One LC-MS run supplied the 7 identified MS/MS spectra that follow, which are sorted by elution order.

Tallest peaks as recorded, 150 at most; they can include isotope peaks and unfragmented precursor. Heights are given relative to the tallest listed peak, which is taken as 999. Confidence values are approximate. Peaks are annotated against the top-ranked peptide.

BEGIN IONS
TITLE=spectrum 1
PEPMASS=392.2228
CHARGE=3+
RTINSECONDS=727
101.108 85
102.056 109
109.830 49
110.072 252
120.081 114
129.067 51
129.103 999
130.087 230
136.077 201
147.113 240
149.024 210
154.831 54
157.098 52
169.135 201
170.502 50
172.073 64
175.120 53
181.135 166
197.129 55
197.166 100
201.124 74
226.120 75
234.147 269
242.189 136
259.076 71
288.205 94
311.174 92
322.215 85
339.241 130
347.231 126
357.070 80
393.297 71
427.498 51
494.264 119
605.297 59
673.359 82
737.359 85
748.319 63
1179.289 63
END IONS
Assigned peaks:
ion	m/z
a1	101.108
immonium E	102.056
y1-H2O	129.103
y1-NH3	130.087
y1	147.113
y2	234.147
b2	242.189
int PVN	311.174
b3-NH3	322.215
b3	339.241
y3	347.231
y4	494.264
y5-H2O	605.297
y6-CH4SO	673.359
y6	737.359
Peptide matches:
1. KIPVNEM(ox)ISK | 0.99
Modified residues: oxidation on M7; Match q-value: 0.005; Observed mass: 1173.647 Da

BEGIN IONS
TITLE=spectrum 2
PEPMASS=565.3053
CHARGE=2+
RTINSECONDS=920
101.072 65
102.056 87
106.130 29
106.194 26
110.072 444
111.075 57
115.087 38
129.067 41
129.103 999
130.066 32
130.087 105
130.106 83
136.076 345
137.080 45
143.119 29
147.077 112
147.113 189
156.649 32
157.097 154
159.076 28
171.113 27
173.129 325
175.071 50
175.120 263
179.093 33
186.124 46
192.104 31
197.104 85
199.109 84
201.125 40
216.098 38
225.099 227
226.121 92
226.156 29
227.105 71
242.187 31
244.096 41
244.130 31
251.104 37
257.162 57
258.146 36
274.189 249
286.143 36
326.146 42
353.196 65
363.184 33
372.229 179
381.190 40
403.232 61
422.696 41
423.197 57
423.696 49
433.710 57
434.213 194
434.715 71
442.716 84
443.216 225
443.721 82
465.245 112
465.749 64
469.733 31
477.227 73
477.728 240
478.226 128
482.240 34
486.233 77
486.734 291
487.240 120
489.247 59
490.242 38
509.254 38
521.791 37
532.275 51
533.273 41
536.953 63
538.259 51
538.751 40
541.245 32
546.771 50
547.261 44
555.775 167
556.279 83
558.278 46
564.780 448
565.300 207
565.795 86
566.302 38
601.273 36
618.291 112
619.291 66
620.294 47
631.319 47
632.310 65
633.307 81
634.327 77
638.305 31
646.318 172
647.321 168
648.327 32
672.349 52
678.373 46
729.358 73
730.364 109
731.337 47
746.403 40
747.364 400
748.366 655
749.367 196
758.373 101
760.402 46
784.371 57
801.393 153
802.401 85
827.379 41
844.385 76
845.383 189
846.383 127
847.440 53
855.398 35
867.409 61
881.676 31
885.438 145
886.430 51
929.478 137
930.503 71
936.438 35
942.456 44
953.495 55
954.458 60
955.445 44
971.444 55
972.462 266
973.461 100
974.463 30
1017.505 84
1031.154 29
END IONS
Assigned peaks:
ion	m/z
immonium Q	101.072
immonium E	102.056
y1-H2O	129.103
y1-NH3	130.087
y1-H2O M+1	130.106
y1	147.113
a2	173.129
b2	201.125
y2-H2O	257.162
y2-NH3	258.146
y3	372.229
y7^2+	465.245
y7^2+ M+1	465.749
y8^2+	521.791
y5	672.349
b6	758.373
y6-NH3	784.371
y6	801.393
y6 M+1	802.401
y7	929.478
Peptide matches:
1. SLKENWPQK | 0.90
Modified residues: none; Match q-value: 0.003; Observed mass: 1128.596 Da

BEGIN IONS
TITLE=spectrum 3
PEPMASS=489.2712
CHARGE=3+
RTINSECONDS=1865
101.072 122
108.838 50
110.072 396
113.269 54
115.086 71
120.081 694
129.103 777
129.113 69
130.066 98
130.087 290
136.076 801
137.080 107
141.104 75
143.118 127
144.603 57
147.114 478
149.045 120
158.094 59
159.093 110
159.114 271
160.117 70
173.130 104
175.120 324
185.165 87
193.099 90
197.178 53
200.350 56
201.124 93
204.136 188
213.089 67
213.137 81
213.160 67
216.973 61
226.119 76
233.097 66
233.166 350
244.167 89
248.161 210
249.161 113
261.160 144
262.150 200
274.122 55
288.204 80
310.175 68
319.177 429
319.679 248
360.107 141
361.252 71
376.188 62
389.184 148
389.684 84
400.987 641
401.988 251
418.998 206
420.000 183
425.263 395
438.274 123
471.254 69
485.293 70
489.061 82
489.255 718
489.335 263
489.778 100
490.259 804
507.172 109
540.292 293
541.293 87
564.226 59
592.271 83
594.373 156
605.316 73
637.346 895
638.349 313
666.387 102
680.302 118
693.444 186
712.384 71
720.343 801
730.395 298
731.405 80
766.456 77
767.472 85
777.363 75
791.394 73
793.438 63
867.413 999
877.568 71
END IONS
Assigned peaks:
ion	m/z
immonium H	110.072
immonium R	129.113
b3-H2O^2+	141.104
y2^2+	144.603
y1-NH3	158.094
immonium W	159.093
y1	175.120
y3^2+	213.137
y2	288.204
y5-H2O^2+	310.175
y5^2+	319.177
y5^2+ M+1	319.679
y3	425.263
b4	485.293
y4	540.292
y4 M+1	541.293
y5	637.346
y5 M+1	638.349
b7-H2O	712.384
b7	730.395
b7 M+1	731.405
y7	793.438
Peptide matches:
1. KGIWSTGVPDHIR | 0.99
Modified residues: none; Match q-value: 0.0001; Observed mass: 1464.792 Da

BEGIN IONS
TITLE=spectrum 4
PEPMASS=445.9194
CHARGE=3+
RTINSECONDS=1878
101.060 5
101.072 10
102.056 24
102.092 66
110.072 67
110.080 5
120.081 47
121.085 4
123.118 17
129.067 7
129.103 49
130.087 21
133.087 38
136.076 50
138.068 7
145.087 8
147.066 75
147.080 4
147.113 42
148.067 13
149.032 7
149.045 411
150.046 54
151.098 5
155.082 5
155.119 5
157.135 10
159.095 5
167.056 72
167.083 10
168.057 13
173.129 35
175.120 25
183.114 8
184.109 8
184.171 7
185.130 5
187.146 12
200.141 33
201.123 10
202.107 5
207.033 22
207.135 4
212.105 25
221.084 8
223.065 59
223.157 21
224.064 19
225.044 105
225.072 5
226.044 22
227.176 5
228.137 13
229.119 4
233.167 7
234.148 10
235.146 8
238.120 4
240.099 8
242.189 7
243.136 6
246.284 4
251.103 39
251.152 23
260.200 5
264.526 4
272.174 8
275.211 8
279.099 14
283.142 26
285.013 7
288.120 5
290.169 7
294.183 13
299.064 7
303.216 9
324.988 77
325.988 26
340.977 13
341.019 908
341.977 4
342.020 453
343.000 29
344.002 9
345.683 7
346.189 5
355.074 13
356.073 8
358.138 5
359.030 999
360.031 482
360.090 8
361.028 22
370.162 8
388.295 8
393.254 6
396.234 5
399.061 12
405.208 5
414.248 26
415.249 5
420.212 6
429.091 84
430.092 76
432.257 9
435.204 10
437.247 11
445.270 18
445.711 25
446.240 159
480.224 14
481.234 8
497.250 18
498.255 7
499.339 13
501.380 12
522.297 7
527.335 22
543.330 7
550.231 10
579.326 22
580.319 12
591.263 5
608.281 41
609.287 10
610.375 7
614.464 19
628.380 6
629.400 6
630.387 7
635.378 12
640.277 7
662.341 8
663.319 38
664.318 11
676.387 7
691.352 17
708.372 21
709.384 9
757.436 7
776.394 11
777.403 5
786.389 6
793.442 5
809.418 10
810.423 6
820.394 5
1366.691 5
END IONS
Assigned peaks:
ion	m/z
immonium E	102.056
immonium F	120.081
immonium F M+1	121.085
y1	175.120
y4^2+	290.169
y2	303.216
y5-H2O^2+	345.683
b4-H2O	396.234
y6^2+	405.208
b4	414.248
b4 M+1	415.249
y3	432.257
a5	499.339
b5	527.335
y4	579.326
b6-H2O	610.375
b6	628.380
y5	708.372
y6	809.418
y6 M+1	810.423
Peptide matches:
1. RGISLTEFEKR | 0.90
Modified residues: none; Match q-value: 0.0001; Observed mass: 1334.736 Da

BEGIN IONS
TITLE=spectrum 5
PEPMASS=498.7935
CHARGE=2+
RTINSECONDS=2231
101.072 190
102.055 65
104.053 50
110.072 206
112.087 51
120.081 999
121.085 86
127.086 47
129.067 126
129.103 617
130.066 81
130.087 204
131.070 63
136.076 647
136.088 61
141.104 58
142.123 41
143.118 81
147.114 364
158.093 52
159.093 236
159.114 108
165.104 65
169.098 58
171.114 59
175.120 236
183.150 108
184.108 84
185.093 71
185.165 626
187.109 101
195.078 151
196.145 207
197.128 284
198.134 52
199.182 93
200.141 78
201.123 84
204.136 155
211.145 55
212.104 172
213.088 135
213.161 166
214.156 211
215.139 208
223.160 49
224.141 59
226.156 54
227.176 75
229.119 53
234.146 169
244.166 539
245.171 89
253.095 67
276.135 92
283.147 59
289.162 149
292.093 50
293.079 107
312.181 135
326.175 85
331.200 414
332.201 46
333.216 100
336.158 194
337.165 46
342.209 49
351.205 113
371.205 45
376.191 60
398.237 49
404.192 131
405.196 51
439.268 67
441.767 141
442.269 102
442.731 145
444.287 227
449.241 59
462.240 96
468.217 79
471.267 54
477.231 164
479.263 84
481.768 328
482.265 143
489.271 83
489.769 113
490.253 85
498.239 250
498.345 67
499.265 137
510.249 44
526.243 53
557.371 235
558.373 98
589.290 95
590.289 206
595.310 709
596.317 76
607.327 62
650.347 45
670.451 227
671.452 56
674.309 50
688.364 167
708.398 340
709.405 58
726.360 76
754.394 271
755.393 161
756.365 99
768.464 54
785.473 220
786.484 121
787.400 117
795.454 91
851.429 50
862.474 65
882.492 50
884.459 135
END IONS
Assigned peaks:
ion	m/z
y1-H2O	129.103
y1-NH3	130.087
y1	147.114
a2	184.108
b2-NH3	195.078
b2	212.104
y2-H2O	226.156
y2	244.166
y2 M+1	245.171
y3	331.200
y3 M+1	332.201
y8^2+	441.767
y8^2+ M+1	442.269
y4	444.287
y5	557.371
y5 M+1	558.373
y6	670.451
y6 M+1	671.452
y7-NH3	768.464
y7	785.473
y7 M+1	786.484
Peptide matches:
1. NPDILLSPK | 0.99
Modified residues: none; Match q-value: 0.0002; Observed mass: 995.572 Da

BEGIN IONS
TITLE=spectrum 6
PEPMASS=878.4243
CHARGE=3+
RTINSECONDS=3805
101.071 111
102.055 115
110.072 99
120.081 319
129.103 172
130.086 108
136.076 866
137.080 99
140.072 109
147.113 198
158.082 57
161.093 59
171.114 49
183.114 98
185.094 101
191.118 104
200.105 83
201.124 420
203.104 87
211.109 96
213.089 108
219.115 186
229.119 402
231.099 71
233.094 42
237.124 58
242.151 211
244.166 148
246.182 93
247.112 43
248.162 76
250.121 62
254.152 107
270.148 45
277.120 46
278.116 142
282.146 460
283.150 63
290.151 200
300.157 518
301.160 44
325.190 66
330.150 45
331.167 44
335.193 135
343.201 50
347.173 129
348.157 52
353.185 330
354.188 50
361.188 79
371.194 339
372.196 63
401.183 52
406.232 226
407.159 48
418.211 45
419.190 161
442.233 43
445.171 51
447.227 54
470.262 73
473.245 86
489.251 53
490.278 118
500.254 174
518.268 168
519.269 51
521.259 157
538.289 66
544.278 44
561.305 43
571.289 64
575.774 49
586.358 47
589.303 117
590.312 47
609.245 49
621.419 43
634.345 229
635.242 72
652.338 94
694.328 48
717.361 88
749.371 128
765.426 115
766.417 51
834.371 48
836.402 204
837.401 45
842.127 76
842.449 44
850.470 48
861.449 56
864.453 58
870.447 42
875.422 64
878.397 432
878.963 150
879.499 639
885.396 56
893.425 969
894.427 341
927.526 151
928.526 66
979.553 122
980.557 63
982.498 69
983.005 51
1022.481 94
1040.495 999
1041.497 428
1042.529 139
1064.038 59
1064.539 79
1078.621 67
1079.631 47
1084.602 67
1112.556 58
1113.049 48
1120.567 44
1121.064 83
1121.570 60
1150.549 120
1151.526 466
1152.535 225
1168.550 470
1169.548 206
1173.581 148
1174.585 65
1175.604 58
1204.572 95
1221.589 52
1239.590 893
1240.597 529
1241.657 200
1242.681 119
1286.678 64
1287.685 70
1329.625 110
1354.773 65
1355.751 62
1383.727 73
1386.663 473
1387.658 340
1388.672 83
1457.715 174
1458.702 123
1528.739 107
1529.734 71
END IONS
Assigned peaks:
ion	m/z
a1	102.055
immonium H	110.072
y1-H2O	129.103
y1-NH3	130.086
immonium Y	136.076
immonium Y M+1	137.080
y1	147.113
a2	203.104
b2-H2O	213.089
b2	231.099
y2	246.182
y8^2+	490.278
y4-NH3	521.259
y4	538.289
y5	652.338
y6	765.426
y8	979.553
y8 M+1	980.557
y9	1078.621
y9 M+1	1079.631
y18^2+	1120.567
y18^2+ M+1	1121.064
y18^2+ M+2	1121.570
y11	1354.773
Peptide matches:
1. ETYNYNNNEHIYVTLLNYEVK | 0.99
Modified residues: none; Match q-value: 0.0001; Observed mass: 2632.251 Da

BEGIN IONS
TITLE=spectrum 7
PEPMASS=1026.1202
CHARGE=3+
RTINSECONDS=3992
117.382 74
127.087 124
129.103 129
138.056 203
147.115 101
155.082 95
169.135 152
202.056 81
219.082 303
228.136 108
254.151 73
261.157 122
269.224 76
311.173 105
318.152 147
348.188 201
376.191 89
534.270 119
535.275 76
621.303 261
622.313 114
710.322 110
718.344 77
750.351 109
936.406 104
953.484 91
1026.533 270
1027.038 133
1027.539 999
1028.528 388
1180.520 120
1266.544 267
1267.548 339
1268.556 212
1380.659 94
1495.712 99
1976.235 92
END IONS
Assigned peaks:
ion	m/z
y1-H2O	129.103
y1	147.115
b2-CH4SO	155.082
b2	219.082
int NL	228.136
b3-CH4SO	254.151
y2	261.157
int PVN	311.173
b3	318.152
y3	348.188
y4	534.270
y4 M+1	535.275
y5	621.303
b6	710.322
y6	750.351
y10	1266.544
y10 M+1	1267.548
y10 M+2	1268.556
Peptide matches:
1. AM(ox)VTQYGM(ox)SDDVGPVNLSENWESWSNK | 0.90
Modified residues: oxidation on M2 and oxidation on M8; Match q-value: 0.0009; Observed mass: 3075.339 Da

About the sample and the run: Biological source: Saccharomyces cerevisiae. Proteins were subjected to digestion with trypsin. Tandem mass spectra were obtained by HCD.